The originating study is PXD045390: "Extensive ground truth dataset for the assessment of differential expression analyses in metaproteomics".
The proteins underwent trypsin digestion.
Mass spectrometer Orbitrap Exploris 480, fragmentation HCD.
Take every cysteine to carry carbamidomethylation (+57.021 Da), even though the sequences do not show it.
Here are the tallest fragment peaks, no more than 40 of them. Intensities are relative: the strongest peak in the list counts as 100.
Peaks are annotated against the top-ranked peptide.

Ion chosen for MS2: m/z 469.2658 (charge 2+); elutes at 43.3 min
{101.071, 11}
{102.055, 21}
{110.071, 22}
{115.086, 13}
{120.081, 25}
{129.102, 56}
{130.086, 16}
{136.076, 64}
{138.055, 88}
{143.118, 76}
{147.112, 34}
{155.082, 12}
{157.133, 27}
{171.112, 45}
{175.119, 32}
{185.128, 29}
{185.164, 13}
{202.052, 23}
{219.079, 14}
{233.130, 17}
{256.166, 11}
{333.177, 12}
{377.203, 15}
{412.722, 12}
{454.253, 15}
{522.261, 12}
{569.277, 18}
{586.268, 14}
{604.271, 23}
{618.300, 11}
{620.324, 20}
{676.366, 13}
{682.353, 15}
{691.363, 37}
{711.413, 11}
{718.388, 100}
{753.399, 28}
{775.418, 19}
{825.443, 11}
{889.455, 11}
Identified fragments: 110.07 H immonium | 157.13 a2 | 175.12 y1 | 185.13 b2 | 256.17 b3 | 377.20 y7++ | 412.72 y8++ | 454.25 y4 | 569.28 y5 | 753.40 y7
Suggested sequence: LAALDHAAR
ID confidence: high, 99%
PTMs: none
Monoisotopic mass: 936.5141 Da
Share of listed intensity explained: 20%
Bonds covered: 6 of 8
Peptide ends: one end was not made by the enzyme